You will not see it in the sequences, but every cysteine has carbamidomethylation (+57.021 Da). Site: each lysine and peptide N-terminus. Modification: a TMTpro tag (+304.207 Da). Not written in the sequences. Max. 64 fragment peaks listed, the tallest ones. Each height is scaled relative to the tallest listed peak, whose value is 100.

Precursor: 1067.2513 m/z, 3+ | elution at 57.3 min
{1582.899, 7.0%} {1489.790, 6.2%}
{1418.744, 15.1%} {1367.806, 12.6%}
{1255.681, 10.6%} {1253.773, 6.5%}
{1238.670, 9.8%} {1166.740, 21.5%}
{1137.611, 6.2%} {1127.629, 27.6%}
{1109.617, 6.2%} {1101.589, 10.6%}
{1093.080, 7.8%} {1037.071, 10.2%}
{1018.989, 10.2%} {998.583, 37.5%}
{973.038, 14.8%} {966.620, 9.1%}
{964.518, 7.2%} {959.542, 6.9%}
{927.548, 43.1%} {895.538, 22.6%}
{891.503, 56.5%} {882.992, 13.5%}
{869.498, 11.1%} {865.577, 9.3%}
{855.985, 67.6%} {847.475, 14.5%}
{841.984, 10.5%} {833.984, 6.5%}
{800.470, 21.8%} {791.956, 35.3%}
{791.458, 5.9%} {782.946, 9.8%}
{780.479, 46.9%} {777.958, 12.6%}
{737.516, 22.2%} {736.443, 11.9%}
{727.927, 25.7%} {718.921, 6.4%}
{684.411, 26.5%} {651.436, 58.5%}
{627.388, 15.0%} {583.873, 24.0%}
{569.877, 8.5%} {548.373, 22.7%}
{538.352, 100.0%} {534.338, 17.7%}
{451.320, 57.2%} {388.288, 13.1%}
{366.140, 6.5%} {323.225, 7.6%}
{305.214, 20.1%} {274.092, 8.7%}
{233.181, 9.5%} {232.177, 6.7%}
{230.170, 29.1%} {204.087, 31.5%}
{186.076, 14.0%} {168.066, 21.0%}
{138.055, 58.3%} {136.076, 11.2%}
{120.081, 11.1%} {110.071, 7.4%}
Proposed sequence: KQTTVSNSQQAYQEAFEISK
Posterior probability: 99%
Formula: C122[13C]21H230N30[15N]6O45; Calculated mass: 3198.7342 Da; Precursor mass error: -0.7 ppm; Share of listed intensity explained: 71%; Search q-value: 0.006; From protein: 14-3-3 protein beta/alpha (YWHAB, P31946); Residues: 140-159; Peptide ends: one end was not made by the enzyme; Residues the ladder does not order: none
Fragment matches: 451.320 [y1], 538.352 [y2], 651.436 [y3], 780.479 [y4], 927.548 [y5], 998.583 [y6], 1127.629 [y7], 1255.681 [y8], 1418.744 [y9], 1489.790 [y10], 737.516 [b1], 865.577 [b2], 966.620 [b3], 534.338 [b4 2+], 1166.740 [b5], 583.873 [b5 2+], 1253.773 [b6], 627.388 [b6 2+], 1367.806 [b7], 684.411 [b7 2+], 727.927 [b8 2+], 1582.899 [b9], 791.956 [b9 2+], 855.985 [b10 2+], 891.503 [b11 2+], 973.038 [b12 2+], 1037.071 [b13 2+], 1101.589 [b14 2+], 1109.617 [y7-H2O], 1238.670 [y8-NH3], 718.921 [b8-H2O 2+], 782.946 [b9-H2O 2+], 847.475 [b10-NH3 2+], 882.992 [b11-NH3 2+], 964.518 [b12-NH3 2+], 1093.080 [b14-NH3 2+], 120.081 [Imm-F], 136.076 [Imm-Y], 305.214 [cleaved tag]

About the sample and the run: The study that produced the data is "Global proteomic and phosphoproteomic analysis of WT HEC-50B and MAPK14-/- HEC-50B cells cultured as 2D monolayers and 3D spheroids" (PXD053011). This sample is of Homo sapiens origin. CSK lysis, reduction/alkylation, LysC/trypsin digestion, TMTpro 16plex labelling, pooling, high pH reversed-phase fractionation, Fe-NTA phosphopeptide enrichment; nanoLC on Aurora C18, 100 min gradient, Orbitrap Exploris 480 turboTMTpro, HCD. Sample details: strain: HEC-50B; material: cells; time: 12 days culture; extract: phosphopeptides (Fe-NTA enrichment); mixed conditions: wild type and MAPK14 knockout, 2D monolayer and 3D spheroid; fraction: 4. Peptides were generated by digestion with trypsin. Precursors were fragmented using HCD; instrument: Orbitrap Exploris 480.